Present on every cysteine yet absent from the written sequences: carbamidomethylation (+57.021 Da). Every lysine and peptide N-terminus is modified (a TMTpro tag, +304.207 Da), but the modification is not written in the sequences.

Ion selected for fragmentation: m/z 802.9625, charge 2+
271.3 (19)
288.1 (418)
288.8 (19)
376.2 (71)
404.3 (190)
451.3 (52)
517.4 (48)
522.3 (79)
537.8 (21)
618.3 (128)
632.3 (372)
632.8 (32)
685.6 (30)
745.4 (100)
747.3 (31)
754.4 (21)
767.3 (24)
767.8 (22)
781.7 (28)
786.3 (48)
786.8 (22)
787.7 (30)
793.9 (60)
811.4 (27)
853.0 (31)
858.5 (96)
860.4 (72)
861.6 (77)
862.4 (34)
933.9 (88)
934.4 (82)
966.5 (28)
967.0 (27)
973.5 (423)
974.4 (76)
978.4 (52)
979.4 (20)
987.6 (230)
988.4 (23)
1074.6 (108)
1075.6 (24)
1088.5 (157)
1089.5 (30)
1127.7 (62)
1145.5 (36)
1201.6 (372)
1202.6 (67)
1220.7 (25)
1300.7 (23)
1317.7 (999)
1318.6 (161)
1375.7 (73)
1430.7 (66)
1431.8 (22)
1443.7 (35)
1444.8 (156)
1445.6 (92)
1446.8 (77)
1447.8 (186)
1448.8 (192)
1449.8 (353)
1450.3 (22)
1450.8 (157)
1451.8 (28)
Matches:
* VIDLLESAGDLR: likely
* VLDLLESAGDLR: unlikely
Leucine and isoleucine cannot be told apart here.
Precursor neutral mass: 1603.910 Da
Explained peaks (top candidate):
271.3 → y2-NH3
288.1 → y2
376.2 → a1
404.3 → b1
517.4 → b2
618.3 → y6
632.3 → b3
745.4 → b4
747.3 → y7
793.9 → precursor-H2O 2+
858.5 → b5
860.4 → y8
973.5 → y9
974.4 → y9 isotope
987.6 → b6
988.4 → b6 isotope
1074.6 → b7
1075.6 → b7 isotope
1088.5 → y10
1089.5 → y10 isotope
1127.7 → b8-H2O
1145.5 → b8
1201.6 → y11
1202.6 → b9
1317.7 → b10
1318.6 → b10 isotope
1430.7 → b11
1431.8 → b11 isotope

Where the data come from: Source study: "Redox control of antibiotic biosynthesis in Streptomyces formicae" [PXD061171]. The sample comes from Streptomyces formicae. Recorded for this sample: material: whole-cell biomass; medium: SFM agar; time: 5 days growth. Protein digestion was performed with trypsin. Recorded with CID fragmentation (instrument: Orbitrap Eclipse). Fragment tolerance: 0.5 m/z.